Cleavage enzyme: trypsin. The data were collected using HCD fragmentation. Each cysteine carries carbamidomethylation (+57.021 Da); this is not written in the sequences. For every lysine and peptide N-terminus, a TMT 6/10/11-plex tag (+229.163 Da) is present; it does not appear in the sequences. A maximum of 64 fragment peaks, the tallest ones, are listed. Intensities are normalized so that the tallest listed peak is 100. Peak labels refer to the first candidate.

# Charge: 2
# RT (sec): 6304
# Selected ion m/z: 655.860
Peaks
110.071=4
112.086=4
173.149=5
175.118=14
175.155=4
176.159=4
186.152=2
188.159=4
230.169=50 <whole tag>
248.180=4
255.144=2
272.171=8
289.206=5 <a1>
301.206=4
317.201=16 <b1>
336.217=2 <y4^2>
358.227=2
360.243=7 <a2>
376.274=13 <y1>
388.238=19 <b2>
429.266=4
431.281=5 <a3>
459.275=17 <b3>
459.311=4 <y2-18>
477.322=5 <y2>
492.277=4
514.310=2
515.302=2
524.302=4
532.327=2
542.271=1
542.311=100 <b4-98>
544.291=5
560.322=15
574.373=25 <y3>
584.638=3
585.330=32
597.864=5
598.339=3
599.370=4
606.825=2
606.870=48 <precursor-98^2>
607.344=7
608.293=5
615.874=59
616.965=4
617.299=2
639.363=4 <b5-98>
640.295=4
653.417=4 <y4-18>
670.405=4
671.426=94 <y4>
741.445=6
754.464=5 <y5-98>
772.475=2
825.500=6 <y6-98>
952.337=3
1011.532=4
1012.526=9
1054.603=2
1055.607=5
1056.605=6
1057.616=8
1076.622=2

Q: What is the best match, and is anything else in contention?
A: SAAT[Phospho]PPTK (0.99)